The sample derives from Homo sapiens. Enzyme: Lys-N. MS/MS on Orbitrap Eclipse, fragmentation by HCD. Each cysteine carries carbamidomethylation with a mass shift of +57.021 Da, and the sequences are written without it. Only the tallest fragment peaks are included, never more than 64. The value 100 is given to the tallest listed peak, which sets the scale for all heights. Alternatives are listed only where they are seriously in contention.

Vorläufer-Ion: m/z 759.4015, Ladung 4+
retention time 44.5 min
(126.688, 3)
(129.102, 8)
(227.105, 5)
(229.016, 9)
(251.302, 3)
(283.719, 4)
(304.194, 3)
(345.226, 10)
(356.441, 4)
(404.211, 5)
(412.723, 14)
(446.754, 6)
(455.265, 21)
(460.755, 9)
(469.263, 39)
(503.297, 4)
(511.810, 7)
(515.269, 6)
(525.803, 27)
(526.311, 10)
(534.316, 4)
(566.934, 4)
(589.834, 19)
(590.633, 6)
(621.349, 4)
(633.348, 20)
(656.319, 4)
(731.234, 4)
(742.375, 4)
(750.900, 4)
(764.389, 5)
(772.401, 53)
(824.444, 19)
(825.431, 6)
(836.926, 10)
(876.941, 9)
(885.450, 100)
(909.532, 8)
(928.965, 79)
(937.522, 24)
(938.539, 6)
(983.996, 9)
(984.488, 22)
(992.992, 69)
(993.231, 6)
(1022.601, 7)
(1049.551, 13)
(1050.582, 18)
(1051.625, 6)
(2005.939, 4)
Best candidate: KPRPSSGNLLQSPEPSYGPARPRQQSLS 90%
Modified residues: none; Theoretical neutral mass: 3033.5744 Da; Precursor mass error: +0.8 ppm; Bonds covered: 7 of 27; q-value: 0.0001; Protein: Ras/Rap GTPase-activating protein SynGAP (SYNGAP1, Q96PV0)
Explained peaks: y14(2+) at 772.401, y14(3+) at 515.269, y15(2+) at 836.926, y16(2+) at 885.450, y16(3+) at 590.633, y17(2+) at 928.965, y18(2+) at 992.992, y19(2+) at 1049.551, b8 at 824.444, b8(2+) at 412.723, b9 at 937.522, b9(2+) at 469.263, b10(2+) at 525.803, b11(2+) at 589.834, b12(2+) at 633.348, y16-NH3(2+) at 876.941, y18-H2O(2+) at 983.996, y18-NH3(2+) at 984.488, b8-NH3(2+) at 404.211, b9-NH3(2+) at 460.755